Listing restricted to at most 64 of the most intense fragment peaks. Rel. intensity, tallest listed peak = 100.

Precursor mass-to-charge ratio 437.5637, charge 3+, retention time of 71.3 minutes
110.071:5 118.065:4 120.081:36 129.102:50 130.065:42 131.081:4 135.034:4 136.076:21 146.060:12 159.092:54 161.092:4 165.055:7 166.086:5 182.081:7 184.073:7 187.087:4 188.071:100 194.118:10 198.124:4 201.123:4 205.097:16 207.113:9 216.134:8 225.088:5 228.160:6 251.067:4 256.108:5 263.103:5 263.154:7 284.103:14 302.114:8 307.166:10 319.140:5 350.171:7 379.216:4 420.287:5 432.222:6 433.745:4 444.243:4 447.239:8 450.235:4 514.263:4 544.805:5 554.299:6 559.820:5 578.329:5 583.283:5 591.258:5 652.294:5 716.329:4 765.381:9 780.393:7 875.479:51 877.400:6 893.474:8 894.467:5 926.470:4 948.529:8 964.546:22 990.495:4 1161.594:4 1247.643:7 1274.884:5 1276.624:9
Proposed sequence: KSFSKSDLVNW 99%
Modifications: none | Molecular formula: C60H91N15O18 | Explained intensity: 26% | Bond coverage: 7 of 10 | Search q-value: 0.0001 | Organism: Homo sapiens | Order not fixed by the main ion series: K1-S2, F3-S4, S6-D7
Fragment matches:
imm W: 159.092
imm F: 120.081
y1+: 205.097
b2+: 216.134
b8++: 447.239
b8+: 893.474
y2-NH3+: 302.114
b7+: 780.393
b4-H2O+: 432.222
y2+: 319.140
y10-NH3++: 583.283
b5+: 578.329
y1-H2O+: 187.087
b2-H2O+: 198.124
y4-NH3+: 514.263
b4+: 450.235
y6-NH3+: 716.329
internal-KSDL: 444.243

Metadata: Sampled organism(s): Homo sapiens. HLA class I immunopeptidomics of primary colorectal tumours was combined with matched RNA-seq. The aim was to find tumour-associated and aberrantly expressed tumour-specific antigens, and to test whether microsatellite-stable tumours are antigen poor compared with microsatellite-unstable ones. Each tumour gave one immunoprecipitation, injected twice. Experimental condition: material: primary tumor tissue (colon); clinical group: colorectal adenocarcinoma; extract: HLA class I peptides (W6/32 immunoprecipitation). The spectra come from peptides that were not subjected to protease digestion. Analysis was carried out on Orbitrap Ascend.